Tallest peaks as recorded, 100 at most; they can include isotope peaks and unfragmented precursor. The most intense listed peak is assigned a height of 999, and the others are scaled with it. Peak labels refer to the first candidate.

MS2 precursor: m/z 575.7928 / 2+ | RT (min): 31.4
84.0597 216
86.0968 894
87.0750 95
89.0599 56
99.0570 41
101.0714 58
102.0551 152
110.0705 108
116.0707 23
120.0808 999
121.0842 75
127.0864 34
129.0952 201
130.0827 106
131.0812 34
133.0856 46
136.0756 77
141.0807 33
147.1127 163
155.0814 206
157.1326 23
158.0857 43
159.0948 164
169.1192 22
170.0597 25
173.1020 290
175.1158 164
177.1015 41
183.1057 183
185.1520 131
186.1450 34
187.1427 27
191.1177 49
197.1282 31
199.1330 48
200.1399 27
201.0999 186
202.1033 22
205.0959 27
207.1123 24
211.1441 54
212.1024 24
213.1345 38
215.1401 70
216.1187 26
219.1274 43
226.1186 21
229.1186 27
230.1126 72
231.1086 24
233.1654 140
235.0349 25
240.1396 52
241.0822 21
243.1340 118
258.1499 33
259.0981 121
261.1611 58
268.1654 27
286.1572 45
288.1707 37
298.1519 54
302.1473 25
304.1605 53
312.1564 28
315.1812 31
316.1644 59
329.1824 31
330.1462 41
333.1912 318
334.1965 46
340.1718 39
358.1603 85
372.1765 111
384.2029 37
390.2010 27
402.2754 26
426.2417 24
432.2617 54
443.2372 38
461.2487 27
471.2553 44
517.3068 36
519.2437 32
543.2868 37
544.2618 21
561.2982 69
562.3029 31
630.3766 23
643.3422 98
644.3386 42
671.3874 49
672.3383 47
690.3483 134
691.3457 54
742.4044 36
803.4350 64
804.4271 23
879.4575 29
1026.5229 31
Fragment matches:
147.1127: y1
333.1912: y2
432.2617: y3
561.2982: y4
690.3483: y5
803.4350: y6
461.2487: b4
315.1812: y2-H2O
316.1644: y2-NH3
543.2868: y4-H2O
672.3383: y5-H2O
330.1462: b3-H2O
443.2372: b4-H2O
102.0551: a1
358.1603: EEV internal
372.1765: LEE internal
390.2010: FLE internal
519.2437: FLEE internal
86.0968: immonium L/I
120.0808: immonium F
159.0948: immonium W
121.0842: immonium F+i
334.1965: y2+i
562.3029: y4+i
691.3457: y5+i
Top hit: EAFLEEVWK
Reliability: 99%
Next best: n/a
Formula: C55H79N11O16
Calculated monoisotopic mass: 1149.5706 Da
Error: +0.4 ppm
Matched intensity: 45%
Cleavages seen: 6 of 8
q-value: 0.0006
Protein match: Valine--tRNA ligase (Vars1, Q9Z1Q9)
Protein positions: 409-417
Taxon: Mus musculus
Stretches of unproven order: E1-F3

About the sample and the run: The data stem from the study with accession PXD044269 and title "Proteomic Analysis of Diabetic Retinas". The sample analysed here came from Mus musculus. The sample: strain: C57BL/6J; material: retina; extract: global proteome (no glycan enrichment). Proteins were cut into peptides with trypsin. The experiment used LTQ Orbitrap Velos as its mass spectrometer.